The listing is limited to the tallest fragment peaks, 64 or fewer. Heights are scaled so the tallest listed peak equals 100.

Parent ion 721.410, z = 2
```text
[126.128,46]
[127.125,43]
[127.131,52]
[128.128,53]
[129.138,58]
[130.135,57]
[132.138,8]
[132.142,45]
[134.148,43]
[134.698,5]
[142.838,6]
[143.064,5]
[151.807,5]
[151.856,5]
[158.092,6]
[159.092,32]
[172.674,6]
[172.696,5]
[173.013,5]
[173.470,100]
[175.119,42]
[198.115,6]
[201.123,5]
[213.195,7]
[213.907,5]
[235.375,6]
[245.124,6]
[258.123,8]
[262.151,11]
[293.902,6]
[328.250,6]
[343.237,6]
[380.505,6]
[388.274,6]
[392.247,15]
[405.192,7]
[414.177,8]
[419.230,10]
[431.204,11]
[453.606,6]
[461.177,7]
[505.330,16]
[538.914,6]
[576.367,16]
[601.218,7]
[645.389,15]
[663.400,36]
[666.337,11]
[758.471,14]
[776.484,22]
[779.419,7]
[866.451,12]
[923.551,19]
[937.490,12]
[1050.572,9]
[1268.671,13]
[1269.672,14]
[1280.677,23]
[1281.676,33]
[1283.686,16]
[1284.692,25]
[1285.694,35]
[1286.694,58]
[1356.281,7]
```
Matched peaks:
ion	m/z
y1 +R	175.119
y2 +S	262.151
y5 +FAW	666.337
y6 +I	779.419
y7 +S	866.451
y8 +A	937.490
y9 +I	1050.572
b1 +[+304.2054]-S	392.247
b2 +I	505.330
b3 +A	576.367
b4 +S	663.400
b5 +I	776.484
b6 +F	923.551
y1-NH3	158.092
y2-NH3	245.124
y3-NH3	431.204
b4-H2O	645.389
b5-H2O	758.471
int FAW	405.192
int ASIF	419.230
W immonium	159.092
First choice: [+304.2054]-SIASIFAWSR
Chance of being right: 99%
Mods: an iTRAQ 8-plex tag on the N-terminus | Formula: C60[13C]7H104N17[15N]O17 | Calculated monoisotopic mass: 1440.8032 Da | Explained intensity: 27% | Bond coverage: 8 of 9 | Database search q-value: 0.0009 | Protein match: Isocitrate dehydrogenase [NADP], mitochondrial (IDP1, P21954) | Location: 346-355 | Protein's organism: Saccharomyces cerevisiae | Specificity: one end was not made by the enzyme | Residues whose order the peaks leave open: A7-W8

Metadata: This one is from Saccharomyces cerevisiae. Proteolysis was carried out with trypsin. Fragmentation method: HCD.